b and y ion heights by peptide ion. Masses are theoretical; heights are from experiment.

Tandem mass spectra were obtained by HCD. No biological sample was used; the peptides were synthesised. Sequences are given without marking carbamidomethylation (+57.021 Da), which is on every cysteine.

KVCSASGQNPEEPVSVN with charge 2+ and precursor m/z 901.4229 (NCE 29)
	pk 133.061 35 = y1
	pk 228.171 2 = b2
	pk 232.129 14 = y2
	pk 319.161 17 = y3
	pk 388.201 5 = b3
	pk 418.230 2 = y4
	pk 466.716 4 = b9^2+
	pk 475.233 3 = b4
	pk 515.282 100 = y5
	pk 546.270 10 = b5
	pk 579.764 11 = b11^2+
	pk 633.302 9 = b6
	pk 644.285 22 = b12^2+
	pk 690.324 4 = b7
	pk 692.812 11 = b13^2+
	pk 742.346 7 = b14^2+
	pk 773.368 1 = y7
	pk 785.862 5 = b15^2+
	pk 818.383 21 = b8
	pk 835.396 4 = b16^2+
	pk 870.420 20 = y8
	pk 932.425 68 = b9
	pk 984.463 3 = y9
	pk 1029.478 3 = b10
	pk 1158.521 19 = b11
	pk 1287.563 71 = b12
	pk 1483.685 3 = b14

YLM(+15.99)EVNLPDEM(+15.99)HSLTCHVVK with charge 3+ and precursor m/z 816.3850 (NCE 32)
	pk 147.113 17 = y1
	pk 173.128 4 = y3^2+
	pk 246.181 16 = y2
	pk 277.155 25 = b2
	pk 345.250 6 = y3
	pk 424.190 18 = b3
	pk 482.309 7 = y4
	pk 553.233 15 = b4
	pk 642.339 8 = y5
	pk 652.301 4 = b5
	pk 678.824 9 = y11^2+
	pk 736.337 5 = y12^2+
	pk 743.387 14 = y6
	pk 784.863 100 = y13^2+
	pk 841.405 18 = y14^2+
	pk 856.471 7 = y7
	pk 898.427 29 = y15^2+
	pk 943.503 19 = y8
	pk 947.961 15 = y16^2+
	pk 1012.482 13 = y17^2+
	pk 1080.562 13 = y9
	pk 1086.000 7 = y18^2+
	pk 1142.542 5 = y19^2+
	pk 1227.597 5 = y10
	pk 1356.640 4 = y11
	pk 1568.720 16 = y13

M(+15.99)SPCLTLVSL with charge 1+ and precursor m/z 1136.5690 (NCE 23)
	pk 492.158 2 = b4
	pk 605.242 10 = b5
	pk 645.418 2 = y6
	pk 706.290 12 = b6
	pk 819.374 29 = b7
	pk 902.502 27 = y8
	pk 918.442 100 = b8
	pk 1005.474 21 = b9

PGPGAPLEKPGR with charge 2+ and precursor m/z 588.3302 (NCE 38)
	pk 155.081 31 = b2
	pk 175.119 11 = y1
	pk 232.140 1 = y2
	pk 252.134 2 = b3
	pk 309.156 11 = b4
	pk 329.193 22 = y3
	pk 350.211 2 = y6^2+
	pk 380.193 24 = b5
	pk 398.737 36 = y7^2+
	pk 434.256 6 = y8^2+
	pk 457.288 22 = y4
	pk 462.767 4 = y9^2+
	pk 477.246 1 = b6
	pk 511.293 22 = y10^2+
	pk 539.804 10 = y11^2+
	pk 586.331 13 = y5
	pk 699.415 9 = y6
	pk 796.468 100 = y7
	pk 847.467 1 = b9
	pk 867.505 8 = y8
	pk 924.526 17 = y9
	pk 1021.579 6 = y10
	pk 1078.600 14 = y11

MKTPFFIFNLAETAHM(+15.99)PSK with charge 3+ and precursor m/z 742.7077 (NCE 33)
	pk 147.113 45 = y1
	pk 234.145 10 = y2
	pk 260.143 100 = b2
	pk 331.198 54 = y3
	pk 361.190 80 = b3
	pk 394.192 6 = y7^2+
	pk 478.233 10 = y4
	pk 494.232 10 = y9^2+
	pk 615.292 26 = y5
	pk 681.330 10 = y12^2+
	pk 686.329 26 = y6
	pk 787.377 34 = y7
	pk 811.406 8 = y14^2+
	pk 865.464 10 = b7
	pk 916.419 22 = y8
	pk 933.466 26 = y16^2+
	pk 948.463 22 = b16^2+
	pk 983.990 10 = y17^2+
	pk 987.456 57 = y9
	pk 1100.541 11 = y10
	pk 1126.575 12 = b9
	pk 1214.583 22 = y11
	pk 1361.652 12 = y12

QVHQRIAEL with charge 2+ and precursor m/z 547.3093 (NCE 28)
	pk 132.102 9 = y1
	pk 228.134 13 = b2
	pk 261.145 6 = y2
	pk 325.180 3 = b5^2+
	pk 332.182 4 = y3
	pk 365.193 14 = b3
	pk 381.722 4 = b6^2+
	pk 417.241 12 = b7^2+
	pk 433.746 100 = y7^2+
	pk 481.762 45 = b8^2+
	pk 483.280 9 = y8^2+
	pk 601.367 20 = y5
	pk 649.353 3 = b5
	pk 729.425 61 = y6
	pk 762.437 5 = b6
	pk 833.474 11 = b7
	pk 866.484 93 = y7
	pk 962.517 5 = b8
	pk 965.553 3 = y8

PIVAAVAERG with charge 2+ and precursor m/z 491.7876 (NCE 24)
	pk 211.144 67 = b2
	pk 232.140 2 = y2
	pk 310.213 29 = b3
	pk 361.183 3 = y3
	pk 381.250 15 = b4
	pk 386.719 2 = y8^2+
	pk 432.220 14 = y4
	pk 443.261 1 = y9^2+
	pk 452.287 12 = b5
	pk 454.272 4 = b9^2+
	pk 531.289 20 = y5
	pk 551.355 5 = b6
	pk 602.326 31 = y6
	pk 622.392 1 = b7
	pk 673.363 55 = y7
	pk 751.435 1 = b8
	pk 772.431 100 = y8
	pk 885.515 9 = y9

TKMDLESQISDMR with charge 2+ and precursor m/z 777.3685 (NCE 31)
	pk 175.119 8 = y1
	pk 230.150 44 = b2
	pk 306.159 77 = y2
	pk 361.190 18 = b3
	pk 421.186 3 = y3
	pk 476.217 14 = b4
	pk 508.218 13 = y4
	pk 589.301 10 = b5
	pk 621.302 12 = y5
	pk 718.344 10 = b6
	pk 726.845 20 = y12^2+
	pk 805.376 2 = b7
	pk 836.393 50 = y7
	pk 933.435 4 = b8
	pk 965.436 46 = y8
	pk 1046.519 4 = b9
	pk 1078.520 34 = y9
	pk 1133.551 1 = b10
	pk 1193.547 56 = y10
	pk 1248.578 13 = b11
	pk 1324.587 100 = y11

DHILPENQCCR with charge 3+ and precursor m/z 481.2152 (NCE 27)
	pk 168.078 1 = y2^2+
	pk 175.119 9 = y1
	pk 248.094 3 = y3^2+
	pk 253.093 22 = b2
	pk 288.661 9 = b5^2+
	pk 312.123 4 = y4^2+
	pk 335.150 25 = y2
	pk 353.182 3 = b6^2+
	pk 366.177 63 = b3
	pk 369.145 4 = y5^2+
	pk 410.203 4 = b7^2+
	pk 474.233 2 = b8^2+
	pk 479.261 100 = b4
	pk 482.192 7 = y7^2+
	pk 495.180 56 = y3
	pk 576.314 9 = b5
	pk 623.239 27 = y4
	pk 705.357 18 = b6
	pk 737.282 20 = y5
	pk 819.400 5 = b7
	pk 866.324 3 = y6
	pk 947.458 1 = b8

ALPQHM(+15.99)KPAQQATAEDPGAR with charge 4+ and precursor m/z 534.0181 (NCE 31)
	pk 175.119 3 = y1
	pk 185.128 15 = b2
	pk 200.619 29 = y4^2+
	pk 246.156 1 = y2
	pk 258.132 5 = y5^2+
	pk 303.178 14 = y3
	pk 358.172 1 = y7^2+
	pk 400.230 100 = y4
	pk 408.696 1 = y8^2+
	pk 416.217 1 = b11^3+
	pk 439.896 1 = b12^3+
	pk 473.578 2 = b13^3+
	pk 497.258 1 = b14^3+
	pk 515.257 15 = y5
	pk 559.792 3 = b10^2+
	pk 623.822 6 = b11^2+
	pk 644.300 30 = y6
	pk 650.315 7 = y18^3+
	pk 659.340 6 = b12^2+
	pk 709.864 6 = b13^2+
	pk 715.337 14 = y7
	pk 745.383 7 = b14^2+
	pk 809.904 4 = b15^2+
	pk 816.385 12 = y8
	pk 822.429 1 = b7
	pk 867.417 4 = b16^2+
	pk 887.422 2 = y9

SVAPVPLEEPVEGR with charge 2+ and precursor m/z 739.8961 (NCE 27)
	pk 175.119 1 = y1
	pk 187.108 14 = b2
	pk 232.140 3 = y2
	pk 258.145 11 = b3
	pk 355.198 12 = b4
	pk 361.183 1 = y3
	pk 454.266 8 = b5
	pk 460.251 1 = y4
	pk 464.740 1 = y8^2+
	pk 513.267 100 = y9^2+
	pk 551.319 1 = b6
	pk 557.304 9 = y5
	pk 562.801 4 = y10^2+
	pk 611.327 26 = y11^2+
	pk 646.846 28 = y12^2+
	pk 664.403 1 = b7
	pk 686.347 6 = y6
	pk 793.445 1 = b8
	pk 815.389 9 = y7
	pk 922.488 1 = b9
	pk 928.473 3 = y8
	pk 1025.526 88 = y9
	pk 1124.595 4 = y10
	pk 1221.647 19 = y11
	pk 1247.652 1 = b12
	pk 1292.684 3 = y12

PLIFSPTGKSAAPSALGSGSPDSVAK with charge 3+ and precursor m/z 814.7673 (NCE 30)
	pk 147.113 4 = y1
	pk 211.144 25 = b2
	pk 218.150 3 = y2
	pk 324.228 11 = b3
	pk 404.250 4 = y4
	pk 471.297 3 = b4
	pk 509.264 1 = y11^2+
	pk 519.277 1 = y5
	pk 550.311 1 = b11^2+
	pk 558.329 4 = b5
	pk 588.299 2 = y13^2+
	pk 616.330 7 = y6
	pk 636.825 12 = y14^2+
	pk 703.362 2 = y7
	pk 713.390 3 = b15^2+
	pk 760.384 6 = y8
	pk 815.426 100 = y18^2+
	pk 847.416 8 = y9
	pk 904.437 23 = y10
	pk 942.987 7 = y21^2+
	pk 986.503 6 = y22^2+
	pk 1017.521 9 = y11
	pk 1060.037 6 = y23^2+
	pk 1099.615 2 = b11
	pk 1116.579 4 = y24^2+
	pk 1170.652 7 = b12
	pk 1175.590 3 = y13
	pk 1272.643 9 = y14
	pk 1343.680 2 = y15